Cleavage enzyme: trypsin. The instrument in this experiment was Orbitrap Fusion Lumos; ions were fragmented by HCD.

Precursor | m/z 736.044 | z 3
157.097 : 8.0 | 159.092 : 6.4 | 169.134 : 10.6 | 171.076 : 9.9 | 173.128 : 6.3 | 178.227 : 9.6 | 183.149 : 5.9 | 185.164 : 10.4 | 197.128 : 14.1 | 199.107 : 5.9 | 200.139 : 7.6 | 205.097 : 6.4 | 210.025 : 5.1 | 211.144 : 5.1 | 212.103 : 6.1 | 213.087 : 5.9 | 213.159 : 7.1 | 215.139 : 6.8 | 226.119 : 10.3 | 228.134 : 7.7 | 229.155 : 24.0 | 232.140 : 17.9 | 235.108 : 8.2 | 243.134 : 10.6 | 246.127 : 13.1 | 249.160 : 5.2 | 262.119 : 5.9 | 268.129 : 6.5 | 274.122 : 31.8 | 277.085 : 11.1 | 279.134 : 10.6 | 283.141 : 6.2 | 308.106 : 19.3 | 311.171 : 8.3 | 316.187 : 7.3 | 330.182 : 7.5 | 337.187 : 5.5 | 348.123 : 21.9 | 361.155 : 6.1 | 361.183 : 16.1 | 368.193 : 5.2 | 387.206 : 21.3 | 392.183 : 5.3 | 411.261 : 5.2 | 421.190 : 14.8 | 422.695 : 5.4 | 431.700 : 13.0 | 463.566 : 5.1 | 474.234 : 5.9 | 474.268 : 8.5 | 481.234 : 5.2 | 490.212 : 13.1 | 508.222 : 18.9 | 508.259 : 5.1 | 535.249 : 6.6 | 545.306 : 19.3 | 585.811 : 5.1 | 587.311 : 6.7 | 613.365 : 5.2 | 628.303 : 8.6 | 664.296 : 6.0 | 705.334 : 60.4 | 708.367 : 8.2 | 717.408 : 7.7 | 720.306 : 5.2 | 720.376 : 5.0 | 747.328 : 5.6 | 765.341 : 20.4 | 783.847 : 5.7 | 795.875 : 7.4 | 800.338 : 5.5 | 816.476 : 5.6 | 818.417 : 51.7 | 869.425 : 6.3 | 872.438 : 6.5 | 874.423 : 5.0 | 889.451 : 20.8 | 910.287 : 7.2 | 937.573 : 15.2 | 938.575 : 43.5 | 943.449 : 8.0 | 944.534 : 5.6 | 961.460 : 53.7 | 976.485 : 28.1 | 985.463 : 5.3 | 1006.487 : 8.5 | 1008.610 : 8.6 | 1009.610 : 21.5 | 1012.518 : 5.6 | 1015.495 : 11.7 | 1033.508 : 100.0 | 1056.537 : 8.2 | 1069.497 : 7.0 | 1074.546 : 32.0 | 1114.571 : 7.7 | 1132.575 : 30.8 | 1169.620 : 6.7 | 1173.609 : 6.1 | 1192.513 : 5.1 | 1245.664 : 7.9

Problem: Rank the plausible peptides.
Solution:
1. GYKGEETPVIVGSALC(cam)ALEGR	0.99

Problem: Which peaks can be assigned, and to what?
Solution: 157.097 [int VG], 169.134 [int PV-CO], 185.164 [int VI-CO], 197.128 [int PV], 199.107 [int TP], 213.159 [int VI], 215.139 [int LE-CO], 232.140 [y2], 243.134 [int LE], 246.127 [int LC(cam)-CO], 268.129 [b5++], 274.122 [int LC(cam)], 361.183 [y3], 411.261 [int TPVI], 422.695 [b8-H2O++], 431.700 [b8++], 474.268 [y4], 481.234 [b9++], 535.249 [b5], 545.306 [y5], 587.311 [b11++], 664.296 [b6], 705.334 [y6], 747.328 [b7-H2O], 765.341 [b7], 818.417 [y7], 889.451 [y8], 943.449 [b9-H2O], 961.460 [b9], 976.485 [y9], 1015.495 [y10-H2O], 1033.508 [y10], 1056.537 [b10-H2O], 1074.546 [b10], 1114.571 [y11-H2O], 1132.575 [y11], 1173.609 [b11], 1245.664 [y12]

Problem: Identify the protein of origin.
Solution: Elongation factor Tu, mitochondrial (TUFM, P49411), residues 210 to 230.